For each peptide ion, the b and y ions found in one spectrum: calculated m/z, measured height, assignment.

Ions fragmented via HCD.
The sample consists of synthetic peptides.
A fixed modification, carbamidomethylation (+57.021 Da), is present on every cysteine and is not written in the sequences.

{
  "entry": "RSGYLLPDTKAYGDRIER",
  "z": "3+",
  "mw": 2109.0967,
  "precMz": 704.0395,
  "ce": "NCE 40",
  "mz": [175.119, 244.140, 287.177, 289.158, 301.162, 304.162, 344.690, 373.201, 417.246, 454.733, 464.225, 490.251, 554.299, 566.311, 573.347, 577.309, 601.830, 604.823, 683.362, 688.374, 690.393, 710.863, 711.872, 745.395, 767.405, 787.446, 823.947, 847.436, 902.473, 903.979, 908.458, 933.989, 968.500, 977.505, 979.496, 1003.521, 1131.616, 1202.653, 1420.718, 1537.765],
  "intensity": [100.00, 3.67, 55.91, 2.76, 5.25, 9.72, 1.38, 5.17, 26.25, 6.15, 44.14, 12.49, 9.79, 1.52, 15.19, 76.37, 10.28, 72.95, 1.62, 1.91, 60.74, 23.80, 2.07, 4.13, 4.75, 3.59, 1.88, 5.41, 80.37, 2.89, 3.85, 3.92, 7.07, 11.55, 6.84, 10.88, 2.94, 1.56, 2.34, 3.49],
  "assignment": ["y1", "b2", "y4²⁺", "b5²⁺", "b3", "y2", "y5²⁺", "y6²⁺", "y3", "y7²⁺", "b4", "y8²⁺", "y9²⁺", "b10²⁺", "y4", "b5", "b11²⁺", "y10²⁺", "b12²⁺", "y5", "b6", "y12²⁺", "b13²⁺", "y6", "y13²⁺", "b7", "y14²⁺", "b15²⁺", "b8", "b16²⁺", "y7", "y16²⁺", "b17²⁺", "y17²⁺", "y8", "b9", "b10", "b11", "y12", "b14"]
}

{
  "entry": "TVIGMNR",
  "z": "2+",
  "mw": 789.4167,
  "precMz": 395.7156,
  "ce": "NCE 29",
  "mz": [175.119, 201.123, 289.162, 295.658, 420.202, 477.224, 590.308, 689.376],
  "intensity": [9.79, 24.57, 0.80, 2.28, 3.70, 45.53, 100.00, 1.84],
  "assignment": ["y1", "b2", "y2", "y5²⁺", "y3", "y4", "y5", "y6"]
}

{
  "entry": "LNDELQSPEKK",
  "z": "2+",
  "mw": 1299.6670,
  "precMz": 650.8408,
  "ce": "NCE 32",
  "mz": [147.113, 228.134, 275.208, 343.161, 404.250, 415.243, 472.204, 479.764, 501.303, 537.277, 585.288, 588.335, 594.299, 713.346, 716.394, 800.378, 829.478, 958.520, 1026.474, 1073.547, 1187.590],
  "intensity": [22.99, 46.56, 53.27, 41.33, 5.96, 1.74, 42.92, 8.98, 75.54, 23.19, 11.69, 88.57, 54.20, 4.43, 53.81, 5.65, 77.39, 47.12, 1.24, 100.00, 35.42],
  "assignment": ["y1", "b2", "y2", "b3", "y3", "y7²⁺", "b4", "y8²⁺", "y4", "y9²⁺", "b5", "y5", "y10²⁺", "b6", "y6", "b7", "y7", "y8", "b9", "y9", "y10"]
}

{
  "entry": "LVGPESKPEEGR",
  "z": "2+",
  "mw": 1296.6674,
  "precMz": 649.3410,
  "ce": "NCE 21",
  "mz": [213.160, 232.140, 514.754, 543.265, 583.309, 587.278, 592.799, 711.404, 715.373, 802.405, 937.499, 1066.542, 1085.522],
  "intensity": [4.60, 14.49, 23.62, 100.00, 3.42, 17.02, 8.34, 10.43, 3.57, 4.98, 6.84, 10.55, 8.31],
  "assignment": ["b2", "y2", "y9²⁺", "y10²⁺", "b6", "y5", "y11²⁺", "b7", "y6", "y7", "b9", "b10", "y10"]
}

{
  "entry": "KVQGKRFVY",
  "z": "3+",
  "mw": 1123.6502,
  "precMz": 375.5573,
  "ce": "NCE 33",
  "mz": [182.081, 228.171, 281.150, 349.227, 356.229, 356.711, 385.221, 413.251, 422.761, 449.251, 498.785, 541.346, 584.319, 697.447, 712.414, 769.436, 897.494],
  "intensity": [100.00, 4.70, 5.12, 7.57, 1.77, 1.24, 5.94, 2.30, 3.96, 14.99, 19.53, 1.48, 12.82, 0.57, 4.61, 48.58, 10.10],
  "assignment": ["y1", "b2", "y2", "b6²⁺", "b3", "y5²⁺", "y6²⁺", "b4", "b7²⁺", "y7²⁺", "y8²⁺", "b5", "y4", "b6", "y5", "y6", "y7"]
}

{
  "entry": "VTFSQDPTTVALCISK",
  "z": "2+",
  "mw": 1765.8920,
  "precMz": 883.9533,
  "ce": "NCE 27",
  "mz": [147.113, 201.123, 234.145, 347.229, 348.192, 435.224, 507.260, 563.282, 602.816, 620.344, 666.845, 678.309, 691.381, 710.361, 783.895, 790.449, 834.419, 876.410, 891.497, 977.457, 992.544, 1076.526, 1089.597, 1147.563, 1204.624, 1260.647, 1332.683, 1419.715, 1533.762, 1566.783, 1667.831],
  "intensity": [2.04, 10.73, 11.68, 6.88, 2.74, 9.68, 21.11, 6.23, 1.18, 12.07, 2.89, 23.00, 31.05, 4.24, 11.64, 9.15, 2.80, 2.68, 7.84, 2.06, 5.99, 2.99, 100.00, 1.68, 48.05, 1.53, 13.10, 18.69, 0.62, 5.65, 0.39],
  "assignment": ["y1", "b2", "y2", "y3", "b3", "b4", "y4", "b5", "y11²⁺", "y5", "y12²⁺", "b6", "y6", "y13²⁺", "y14²⁺", "y7", "y15²⁺", "b8", "y8", "b9", "y9", "b10", "y10", "b11", "y11", "b12", "y12", "y13", "b14", "y14", "y15"]
}

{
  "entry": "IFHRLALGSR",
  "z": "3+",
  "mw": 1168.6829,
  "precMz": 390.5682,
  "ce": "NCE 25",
  "mz": [175.119, 216.632, 261.160, 262.151, 277.664, 319.172, 334.206, 369.724, 386.743, 398.219, 426.266, 432.257, 454.777, 455.272, 498.293, 503.294, 528.807, 554.320, 616.378, 667.404, 738.441],
  "intensity": [1.43, 0.45, 3.09, 0.35, 1.50, 5.08, 1.64, 3.93, 6.90, 0.73, 0.73, 5.64, 0.11, 100.00, 0.14, 2.94, 98.83, 0.98, 2.75, 0.13, 1.35],
  "assignment": ["y1", "y4²⁺", "b2", "y2", "b4²⁺", "y3", "b5²⁺", "b6²⁺", "y7²⁺", "b3", "b7²⁺", "y4", "b8²⁺", "y8²⁺", "b9²⁺", "y5", "y9²⁺", "b4", "y6", "b5", "b6"]
}

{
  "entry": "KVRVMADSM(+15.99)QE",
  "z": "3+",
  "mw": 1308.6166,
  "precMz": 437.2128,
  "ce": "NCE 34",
  "mz": [148.060, 192.640, 228.171, 242.174, 307.694, 343.213, 384.272, 400.726, 444.242, 483.340, 517.760, 581.789, 614.381, 685.418, 800.445, 887.477, 1034.512],
  "intensity": [91.31, 0.77, 1.74, 0.56, 3.47, 10.53, 4.18, 37.04, 100.00, 2.61, 21.35, 3.22, 5.05, 6.99, 17.16, 12.16, 3.28],
  "assignment": ["y1", "b3²⁺", "b2", "b4²⁺", "b5²⁺", "b6²⁺", "b3", "b7²⁺", "b8²⁺", "b4", "b9²⁺", "b10²⁺", "b5", "b6", "b7", "b8", "b9"]
}

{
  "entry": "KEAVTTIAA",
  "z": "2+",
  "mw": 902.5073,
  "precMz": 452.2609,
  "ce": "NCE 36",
  "mz": [161.092, 258.145, 329.182, 428.250, 529.298, 630.346, 646.377, 743.430, 775.420],
  "intensity": [100.00, 16.14, 14.39, 18.81, 18.15, 83.45, 9.64, 22.16, 16.10],
  "assignment": ["y2", "b2", "b3", "b4", "b5", "b6", "y7", "b7", "y8"]
}

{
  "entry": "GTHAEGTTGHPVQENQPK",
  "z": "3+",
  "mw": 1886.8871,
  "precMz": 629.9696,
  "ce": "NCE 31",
  "mz": [147.113, 159.076, 244.166, 296.135, 367.172, 372.224, 470.248, 475.210, 486.267, 496.215, 523.736, 538.778, 553.237, 573.270, 615.310, 617.812, 637.300, 654.284, 668.336, 696.847, 701.821, 743.368, 755.332, 758.842, 761.368, 796.887, 812.353, 822.872, 842.437, 865.416, 939.489, 949.412],
  "intensity": [7.32, 4.27, 50.82, 49.56, 28.93, 2.65, 82.41, 41.71, 9.65, 17.66, 3.62, 7.68, 5.25, 13.52, 14.34, 4.25, 9.18, 22.44, 5.90, 33.88, 7.59, 30.47, 5.28, 7.71, 45.41, 81.35, 20.93, 17.00, 10.53, 7.77, 100.00, 24.90],
  "assignment": ["y1", "b2", "y2", "b3", "b4", "y3", "y8²⁺", "b10²⁺", "y4", "b5", "b11²⁺", "y9²⁺", "b6", "b12²⁺", "y5", "y11²⁺", "b13²⁺", "b7", "y12²⁺", "y13²⁺", "b14²⁺", "y6", "b8", "b15²⁺", "y14²⁺", "y15²⁺", "b9", "b16²⁺", "y7", "y16²⁺", "y8", "b10"]
}

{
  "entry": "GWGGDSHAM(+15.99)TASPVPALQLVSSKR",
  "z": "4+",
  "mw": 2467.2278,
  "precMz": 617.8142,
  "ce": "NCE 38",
  "mz": [175.119, 244.108, 288.677, 301.130, 303.214, 390.246, 409.248, 458.174, 465.790, 477.278, 501.309, 549.835, 576.346, 636.259, 689.430, 691.412, 742.383, 817.489, 915.341, 930.573, 1001.610, 1098.663, 1197.731, 1294.784],
  "intensity": [23.84, 60.99, 1.65, 2.68, 3.75, 5.71, 2.91, 1.50, 9.86, 31.96, 6.88, 71.14, 48.85, 2.18, 53.42, 5.64, 2.61, 50.78, 4.28, 26.71, 16.77, 100.00, 3.57, 4.94],
  "assignment": ["y1", "b2", "y5²⁺", "b3", "y2", "y3", "y7²⁺", "b9²⁺", "y8²⁺", "y4", "y9²⁺", "y10²⁺", "y5", "b13²⁺", "y6", "y13²⁺", "y22³⁺", "y7", "b9", "y8", "y9", "y10", "y11", "y12"]
}